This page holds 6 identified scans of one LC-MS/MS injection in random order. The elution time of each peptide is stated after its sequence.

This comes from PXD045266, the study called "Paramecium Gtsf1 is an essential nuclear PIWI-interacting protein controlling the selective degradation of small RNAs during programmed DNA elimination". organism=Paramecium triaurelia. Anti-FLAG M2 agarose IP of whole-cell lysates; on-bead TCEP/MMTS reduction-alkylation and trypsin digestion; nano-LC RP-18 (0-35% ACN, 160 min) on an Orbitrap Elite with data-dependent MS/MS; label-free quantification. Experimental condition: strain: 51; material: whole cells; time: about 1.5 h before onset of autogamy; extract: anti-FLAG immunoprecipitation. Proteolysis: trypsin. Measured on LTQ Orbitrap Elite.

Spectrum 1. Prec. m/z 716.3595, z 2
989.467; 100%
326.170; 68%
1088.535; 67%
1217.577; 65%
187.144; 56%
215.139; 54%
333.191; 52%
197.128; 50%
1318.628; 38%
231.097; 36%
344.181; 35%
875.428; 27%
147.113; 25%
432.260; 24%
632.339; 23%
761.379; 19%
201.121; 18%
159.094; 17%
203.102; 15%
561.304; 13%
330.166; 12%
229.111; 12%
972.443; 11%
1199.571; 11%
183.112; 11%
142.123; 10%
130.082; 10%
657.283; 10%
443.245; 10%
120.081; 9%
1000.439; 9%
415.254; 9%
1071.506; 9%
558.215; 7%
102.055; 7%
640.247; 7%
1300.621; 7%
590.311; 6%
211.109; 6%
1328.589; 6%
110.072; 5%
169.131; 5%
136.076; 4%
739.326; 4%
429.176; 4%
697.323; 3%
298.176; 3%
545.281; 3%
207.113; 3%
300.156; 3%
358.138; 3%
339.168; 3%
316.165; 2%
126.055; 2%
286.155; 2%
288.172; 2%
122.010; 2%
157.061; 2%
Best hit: ITEVNNEAEVWK
P(correct): 0.99
Peak labels: y8 (989.467), b3-H2O (326.170), y9 (1088.535), y10 (1217.577), a2 (187.144), b2 (215.139), y2 (333.191), b2-H2O (197.128), y11 (1318.628), internal TE (231.097), b3 (344.181), y7 (875.428), y1 (147.113), y3 (432.260), y5 (632.339), y6 (761.379), internal TE-CO (203.102), y4 (561.304), internal TEV (330.166), y8-NH3 (972.443), y10-H2O (1199.571), b4 (443.245), a4 (415.254), y9-NH3 (1071.506), E immonium (102.055), y11-H2O (1300.621), internal NNEA (429.176), internal AEV (300.156), internal NNE (358.138), y2-NH3 (316.165), internal VW (286.155)
tR = 56.0 min

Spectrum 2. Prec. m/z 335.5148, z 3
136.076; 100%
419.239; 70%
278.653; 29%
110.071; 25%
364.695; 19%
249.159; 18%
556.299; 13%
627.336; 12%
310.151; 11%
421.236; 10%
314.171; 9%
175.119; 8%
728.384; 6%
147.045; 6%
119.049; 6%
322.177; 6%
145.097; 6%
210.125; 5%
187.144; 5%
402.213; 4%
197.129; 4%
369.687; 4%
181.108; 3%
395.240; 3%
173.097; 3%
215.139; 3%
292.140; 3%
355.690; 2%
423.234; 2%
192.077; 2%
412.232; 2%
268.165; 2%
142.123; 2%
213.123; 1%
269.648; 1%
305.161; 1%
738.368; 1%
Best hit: YLTAHPFR
P(correct): 0.99
Peak labels: Y immonium (136.076), y3 (419.239), y4^2+ (278.653), H immonium (110.071), y6^2+ (364.695), a2 (249.159), y4 (556.299), y5 (627.336), internal TAH (310.151), y7^2+ (421.236), y5^2+ (314.171), y1 (175.119), y6 (728.384), y3^2+ (210.125), internal LT-CO (187.144), y3-NH3 (402.213), internal LT-H2O (197.129), internal LT (215.139), internal TAH-H2O (292.140), y6-H2O^2+ (355.690), internal LTAH (423.234), y7-H2O^2+ (412.232), y2-NH3 (305.161)
tR = 41.0 min

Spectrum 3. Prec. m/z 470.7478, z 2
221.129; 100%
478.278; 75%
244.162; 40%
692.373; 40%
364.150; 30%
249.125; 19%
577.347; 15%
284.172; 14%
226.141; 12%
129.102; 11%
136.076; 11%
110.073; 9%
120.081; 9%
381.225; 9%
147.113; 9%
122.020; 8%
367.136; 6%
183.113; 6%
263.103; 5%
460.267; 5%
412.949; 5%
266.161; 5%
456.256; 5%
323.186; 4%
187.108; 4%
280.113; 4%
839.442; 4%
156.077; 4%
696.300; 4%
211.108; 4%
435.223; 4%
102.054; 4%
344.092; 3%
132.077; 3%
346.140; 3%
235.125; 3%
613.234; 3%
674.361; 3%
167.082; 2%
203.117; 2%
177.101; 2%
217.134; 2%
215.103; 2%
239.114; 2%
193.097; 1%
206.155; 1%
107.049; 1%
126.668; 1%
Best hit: TFDVPPHK
P(correct): 0.99
Peak labels: a2 (221.129), y4 (478.278), y6 (692.373), b3 (364.150), b2 (249.125), y5 (577.347), y2 (284.172), y1-H2O (129.102), H immonium (110.073), F immonium (120.081), y3 (381.225), y1 (147.113), internal FD (263.103), y4-H2O (460.267), y2-H2O (266.161), internal DV-CO (187.108), y7 (839.442), b3-H2O (346.140), y6-H2O (674.361), internal DV (215.103)
tR = 33.6 min

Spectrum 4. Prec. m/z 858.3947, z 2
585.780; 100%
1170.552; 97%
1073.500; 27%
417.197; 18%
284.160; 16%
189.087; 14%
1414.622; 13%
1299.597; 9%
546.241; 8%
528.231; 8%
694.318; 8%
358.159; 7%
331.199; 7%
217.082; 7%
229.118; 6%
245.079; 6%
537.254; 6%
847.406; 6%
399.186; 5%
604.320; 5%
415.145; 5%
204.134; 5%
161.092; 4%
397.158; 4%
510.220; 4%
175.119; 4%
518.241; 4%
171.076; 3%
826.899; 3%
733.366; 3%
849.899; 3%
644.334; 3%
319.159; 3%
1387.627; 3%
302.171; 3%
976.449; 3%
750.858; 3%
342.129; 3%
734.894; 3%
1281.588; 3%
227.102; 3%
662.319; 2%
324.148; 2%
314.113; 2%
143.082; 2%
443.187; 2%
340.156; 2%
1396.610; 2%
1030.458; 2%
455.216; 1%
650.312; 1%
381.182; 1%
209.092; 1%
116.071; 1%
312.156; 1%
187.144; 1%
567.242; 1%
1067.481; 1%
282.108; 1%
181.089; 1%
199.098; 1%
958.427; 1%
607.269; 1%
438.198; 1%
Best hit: STLDEPPENESWGVR
P(correct): 0.99
Peak labels: y10^2+ (585.780), y10 (1170.552), y9 (1073.500), b4 (417.197), b3-H2O (284.160), b2 (189.087), y12 (1414.622), y11 (1299.597), b5 (546.241), b5-H2O (528.231), internal LDE (358.159), internal ES (217.082), internal LD (229.118), internal DE (245.079), y9^2+ (537.254), y7 (847.406), b4-H2O (399.186), y5 (604.320), a2 (161.092), y1 (175.119), b2-H2O (171.076), y6 (733.366), b3 (302.171), y8 (976.449), internal DEP (342.129), y11-H2O (1281.588), internal EP (227.102), y12-H2O (1396.610), internal LDEP (455.216), internal EP-H2O (209.092), internal PPENE (567.242), internal PPEN (438.198)
tR = 61.5 min

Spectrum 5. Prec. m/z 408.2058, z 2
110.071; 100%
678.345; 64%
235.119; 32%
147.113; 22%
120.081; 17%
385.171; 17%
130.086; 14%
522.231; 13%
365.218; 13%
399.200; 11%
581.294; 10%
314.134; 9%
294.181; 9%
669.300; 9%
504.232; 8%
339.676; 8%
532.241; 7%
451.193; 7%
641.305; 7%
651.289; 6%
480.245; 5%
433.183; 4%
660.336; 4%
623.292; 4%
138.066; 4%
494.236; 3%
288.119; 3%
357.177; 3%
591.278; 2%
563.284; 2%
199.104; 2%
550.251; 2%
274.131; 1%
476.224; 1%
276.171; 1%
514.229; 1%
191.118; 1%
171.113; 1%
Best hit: HPTDAFK
P(correct): 0.99
Peak labels: H immonium (110.071), y6 (678.345), b2 (235.119), y1 (147.113), F immonium (120.081), internal PTDA (385.171), y1-NH3 (130.086), b5 (522.231), y3 (365.218), parent-H2O^2+ (399.200), y5 (581.294), internal PTD (314.134), y2 (294.181), b6 (669.300), y6^2+ (339.676), internal PTDAF (532.241), b4 (451.193), a6 (641.305), b6-H2O (651.289), y4 (480.245), b4-H2O (433.183), y6-H2O (660.336), a5 (494.236), internal TDA (288.119), y5-H2O (563.284), y2-H2O (276.171)
tR = 23.1 min

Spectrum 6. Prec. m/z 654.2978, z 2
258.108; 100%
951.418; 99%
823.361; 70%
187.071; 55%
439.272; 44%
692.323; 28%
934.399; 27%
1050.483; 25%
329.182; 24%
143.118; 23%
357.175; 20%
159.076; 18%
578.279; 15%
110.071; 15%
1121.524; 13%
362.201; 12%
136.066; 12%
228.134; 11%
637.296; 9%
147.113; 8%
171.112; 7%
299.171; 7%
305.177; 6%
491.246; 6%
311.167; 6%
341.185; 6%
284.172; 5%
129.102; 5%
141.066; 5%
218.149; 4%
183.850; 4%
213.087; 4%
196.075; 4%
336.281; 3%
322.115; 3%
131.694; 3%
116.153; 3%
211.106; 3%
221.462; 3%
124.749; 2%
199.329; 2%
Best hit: GEAVQMNSEGSAK
P(correct): 0.99
Peak labels: b3 (258.108), y9 (951.418), y8 (823.361), b2 (187.071), y7 (692.323), y9-NH3 (934.399), y10 (1050.483), a4 (329.182), internal AV-CO (143.118), b4 (357.175), a2 (159.076), y6 (578.279), y11 (1121.524), y4 (362.201), internal VQ (228.134), y1 (147.113), internal AV (171.112), internal AVQ (299.171), y3 (305.177), y5 (491.246), y1-H2O (129.102), y2 (218.149)
tR = 24.6 min